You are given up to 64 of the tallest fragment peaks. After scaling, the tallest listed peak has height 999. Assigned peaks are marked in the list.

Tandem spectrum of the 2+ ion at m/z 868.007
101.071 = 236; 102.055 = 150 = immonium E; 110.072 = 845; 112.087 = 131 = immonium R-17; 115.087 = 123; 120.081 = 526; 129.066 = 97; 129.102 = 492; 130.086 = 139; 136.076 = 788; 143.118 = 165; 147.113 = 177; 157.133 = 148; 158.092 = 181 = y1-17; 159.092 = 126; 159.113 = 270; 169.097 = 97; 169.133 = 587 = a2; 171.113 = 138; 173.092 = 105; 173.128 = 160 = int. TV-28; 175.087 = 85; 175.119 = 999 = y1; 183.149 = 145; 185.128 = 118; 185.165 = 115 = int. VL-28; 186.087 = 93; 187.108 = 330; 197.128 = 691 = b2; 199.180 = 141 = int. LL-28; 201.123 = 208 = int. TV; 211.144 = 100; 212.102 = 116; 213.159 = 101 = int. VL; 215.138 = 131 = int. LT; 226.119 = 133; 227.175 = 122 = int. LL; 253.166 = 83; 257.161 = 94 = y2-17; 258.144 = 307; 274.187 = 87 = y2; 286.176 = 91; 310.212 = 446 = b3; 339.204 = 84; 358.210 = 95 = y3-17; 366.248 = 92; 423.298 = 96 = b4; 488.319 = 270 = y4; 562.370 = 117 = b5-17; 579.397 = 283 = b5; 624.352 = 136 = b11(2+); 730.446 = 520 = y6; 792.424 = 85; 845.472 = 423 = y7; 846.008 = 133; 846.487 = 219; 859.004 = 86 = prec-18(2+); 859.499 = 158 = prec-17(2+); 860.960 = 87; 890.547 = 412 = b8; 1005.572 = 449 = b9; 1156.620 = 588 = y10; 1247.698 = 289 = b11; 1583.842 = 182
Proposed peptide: PVLLRPVDDLELTVR, 0.99
Chemical formula: C78H135N21O23; Monoisotopic mass: 1734.0040 Da

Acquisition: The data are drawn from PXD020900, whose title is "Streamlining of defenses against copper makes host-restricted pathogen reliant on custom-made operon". Organism: Bordetella bronchiseptica. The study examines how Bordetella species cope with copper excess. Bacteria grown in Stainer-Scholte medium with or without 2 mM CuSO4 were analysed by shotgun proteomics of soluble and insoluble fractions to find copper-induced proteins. Sample details: material: cells; medium: Stainer-Scholte medium. Enzymatic digestion was performed using trypsin. Measured on Q Exactive.